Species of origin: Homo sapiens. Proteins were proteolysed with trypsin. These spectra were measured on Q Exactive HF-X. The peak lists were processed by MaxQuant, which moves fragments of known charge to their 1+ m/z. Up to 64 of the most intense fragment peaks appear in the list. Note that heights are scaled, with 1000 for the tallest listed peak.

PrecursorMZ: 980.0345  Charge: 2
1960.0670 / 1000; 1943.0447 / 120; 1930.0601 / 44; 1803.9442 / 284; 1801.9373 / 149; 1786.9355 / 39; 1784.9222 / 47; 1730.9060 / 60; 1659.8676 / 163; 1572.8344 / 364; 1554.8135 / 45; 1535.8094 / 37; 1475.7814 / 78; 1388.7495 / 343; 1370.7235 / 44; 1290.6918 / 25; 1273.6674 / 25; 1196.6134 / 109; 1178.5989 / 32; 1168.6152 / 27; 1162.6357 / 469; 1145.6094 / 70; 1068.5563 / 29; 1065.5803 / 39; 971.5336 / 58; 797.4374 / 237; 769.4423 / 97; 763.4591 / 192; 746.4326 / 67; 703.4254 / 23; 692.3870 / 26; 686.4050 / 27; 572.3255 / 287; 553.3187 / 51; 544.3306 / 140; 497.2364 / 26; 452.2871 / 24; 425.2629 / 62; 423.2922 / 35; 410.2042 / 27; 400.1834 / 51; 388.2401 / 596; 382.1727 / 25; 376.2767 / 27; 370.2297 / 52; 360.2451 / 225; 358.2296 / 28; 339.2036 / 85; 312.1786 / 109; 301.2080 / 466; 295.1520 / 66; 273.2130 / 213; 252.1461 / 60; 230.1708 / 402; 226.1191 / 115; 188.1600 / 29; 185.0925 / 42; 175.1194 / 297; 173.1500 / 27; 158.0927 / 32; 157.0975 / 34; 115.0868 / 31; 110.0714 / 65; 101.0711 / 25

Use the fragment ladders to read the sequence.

The precursor is at m/z 980.0345, its charge is 2+, and its neutral mass is 1958.054 Da.

From the C-terminus, the y series, with water plus one proton (19.018) as its origin:
y1 175.1194: +156.1016 = R
y2 312.1786: +137.0592 = H
y3 425.2629: +113.0843 = L/I
y4 553.3187: +128.0558 = Q
y6 763.4591: +210.1404 = a gap that could be L/I + P
y? 1065.5803: +302.1212 = an unread stretch
y? 1162.6357: +97.0554 = P
y? 1290.6918: +128.0561 = Q
The whole peptide (MH+) lies 668.37 above the last y ion, matching an unread stretch

Here is the b series, read from the N-terminus and starting from a proton (1.007):
b1 301.2080: +300.2007 = A with the terminal +229.16
b2 388.2401: +87.0321 = S
b4 572.3255: +184.0854 = a gap that could be P + S
b6 797.4374: +225.1119 = a gap that could be P + Q
b? 1068.5563: +271.1189 = a gap that could be D + R
b? 1196.6134: +128.0571 = Q

Between the cleavages of b 572.3255 and y 1290.6918, by the precursor mass: 97.05 = P
Between the cleavages of b 1068.5563 and y 1065.5803, by the precursor mass: 174.07 = a gap consistent with S + S

What the steps support is (tmt)-AS(184.0854 Da)PQP(174.07 Da)Q(210.1404 Da)QLHR; they leave the rest open. Read L as L or I.

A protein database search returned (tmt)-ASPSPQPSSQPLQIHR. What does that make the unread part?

184.0854: PS, 184.085 by calculation
174.07: SS, 174.064 by calculation
210.1404: PL, 210.137 by calculation
Peptide mass: 1958.054 Da (calculated).

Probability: 0.99
Fragment assignments:
101.0711  imm Q
110.0714  imm H
157.0975  SP-CO internal
158.0927  y1-NH3+
175.1194  y1+
185.0925  SP internal
226.1191  PQ internal
230.1708  intact tag
273.2130  a1+
295.1520  y2-NH3+
301.2080  b1+
312.1786  y2+
339.2036  QPL internal
360.2451  a2+
370.2297  b2-H2O+
388.2401  b2+
400.1834  QPSS internal
410.2042  PSPQ internal
425.2629  y3+
452.2871  PLQI internal
497.2364  PQPSS internal
544.3306  a4+
553.3187  y4+
572.3255  b4+
746.4326  y6-NH3+
763.4591  y6+
769.4423  a6+
797.4374  b6+
1065.5803  y9+
1068.5563  b9+
1145.6094  y10-NH3+
1162.6357  y10+
1168.6152  a10+
1178.5989  b10-H2O+
1196.6134  b10+
1273.6674  y11-NH3+
1290.6918  y11+
1370.7235  y12-NH3+
1388.7495  b12-H2O+
1554.8135  y14-NH3+